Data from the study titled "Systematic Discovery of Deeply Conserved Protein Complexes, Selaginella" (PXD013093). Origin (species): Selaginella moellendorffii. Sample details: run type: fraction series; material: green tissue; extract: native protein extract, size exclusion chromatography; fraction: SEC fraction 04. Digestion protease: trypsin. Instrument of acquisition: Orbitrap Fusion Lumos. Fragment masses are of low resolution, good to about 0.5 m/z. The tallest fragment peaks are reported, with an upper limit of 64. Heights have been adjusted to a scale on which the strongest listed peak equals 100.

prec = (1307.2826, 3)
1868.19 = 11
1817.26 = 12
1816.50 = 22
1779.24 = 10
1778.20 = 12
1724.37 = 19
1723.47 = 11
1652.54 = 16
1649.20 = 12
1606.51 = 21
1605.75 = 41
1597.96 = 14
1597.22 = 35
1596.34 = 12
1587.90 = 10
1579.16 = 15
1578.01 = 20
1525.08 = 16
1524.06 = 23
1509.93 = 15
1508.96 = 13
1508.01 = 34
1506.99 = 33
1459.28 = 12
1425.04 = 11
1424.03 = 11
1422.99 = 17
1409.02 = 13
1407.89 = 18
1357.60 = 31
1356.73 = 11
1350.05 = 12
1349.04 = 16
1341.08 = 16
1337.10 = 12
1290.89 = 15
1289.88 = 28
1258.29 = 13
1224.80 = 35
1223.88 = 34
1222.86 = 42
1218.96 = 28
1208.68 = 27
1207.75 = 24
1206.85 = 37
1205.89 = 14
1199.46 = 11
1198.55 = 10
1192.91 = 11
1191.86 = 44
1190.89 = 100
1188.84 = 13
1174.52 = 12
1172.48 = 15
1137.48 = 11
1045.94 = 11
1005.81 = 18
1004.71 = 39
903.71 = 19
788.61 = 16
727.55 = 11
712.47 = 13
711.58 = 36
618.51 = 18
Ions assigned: {"1222.86": "y10", "1004.71": "y9", "711.58": "b7", "1508.01": "b16 isotope", "1223.88": "y10 isotope", "1506.99": "b16", "1208.68": "b12", "1524.06": "y13", "1578.01": "b17", "903.71": "y8", "1005.81": "y9 isotope", "618.51": "y5", "1407.89": "b15", "1422.99": "y12", "1341.08": "b28-H2O++", "788.61": "y7", "1525.08": "y13 isotope", "1172.48": "y21++", "1579.16": "b17 isotope", "1409.02": "b15 isotope", "712.47": "b7 isotope", "1778.20": "b19", "1424.03": "y12 isotope", "1199.46": "b25++", "1868.19": "y16", "1356.73": "y26++", "1779.24": "b19 isotope"}
First choice: MTPQPGVPAEEAGAAVAAESSTGTWTTVW(+31.99)TDGLTNLDR
Chance of being right: 0.35
Runners-up: other [0.65]